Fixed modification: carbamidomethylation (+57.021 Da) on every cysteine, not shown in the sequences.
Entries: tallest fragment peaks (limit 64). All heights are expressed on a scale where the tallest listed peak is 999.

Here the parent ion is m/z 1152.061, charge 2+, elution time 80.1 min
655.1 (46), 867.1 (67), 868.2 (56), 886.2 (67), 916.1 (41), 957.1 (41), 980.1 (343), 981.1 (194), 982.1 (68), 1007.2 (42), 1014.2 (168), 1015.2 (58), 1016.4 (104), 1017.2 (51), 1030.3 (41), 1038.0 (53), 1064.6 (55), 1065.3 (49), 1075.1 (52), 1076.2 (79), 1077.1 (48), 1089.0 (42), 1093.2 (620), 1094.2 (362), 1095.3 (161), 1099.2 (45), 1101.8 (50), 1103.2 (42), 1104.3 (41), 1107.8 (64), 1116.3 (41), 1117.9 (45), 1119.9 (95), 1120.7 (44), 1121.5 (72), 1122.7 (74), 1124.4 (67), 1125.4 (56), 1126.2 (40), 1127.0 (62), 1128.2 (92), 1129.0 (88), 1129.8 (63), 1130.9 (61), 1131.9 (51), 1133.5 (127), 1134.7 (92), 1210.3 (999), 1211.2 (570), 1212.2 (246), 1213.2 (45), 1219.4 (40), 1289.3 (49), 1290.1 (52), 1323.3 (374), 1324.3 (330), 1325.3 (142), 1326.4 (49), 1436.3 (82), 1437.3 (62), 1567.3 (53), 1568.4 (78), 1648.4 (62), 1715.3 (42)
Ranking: {"LAM(+15.99)QEFMILPVGASSFSEAMK": 0.45, "LAMQEFM(+15.99)ILPVGASSFSEAMK": 0.45}
Observed mass: 2302.107 Da
Fragment ions (first sequence): 867.1 (b7), 886.2 (y8), 957.1 (y9), 980.1 (b8), 981.1 (b8 13C), 1014.2 (y10), 1015.2 (y10 13C), 1065.3 (a9), 1076.2 (b9-NH3), 1077.1 (b9-NH3 13C), 1093.2 (b9), 1094.2 (b9 13C), 1210.3 (y12), 1211.2 (y12 13C), 1289.3 (b11), 1323.3 (y13), 1324.3 (y13 13C), 1436.3 (y14), 1437.3 (y14 13C)

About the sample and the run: Proteins were subjected to digestion with trypsin. Fragmentation was carried out by CID. Low-resolution MS/MS; allow 0.5 m/z on fragment masses.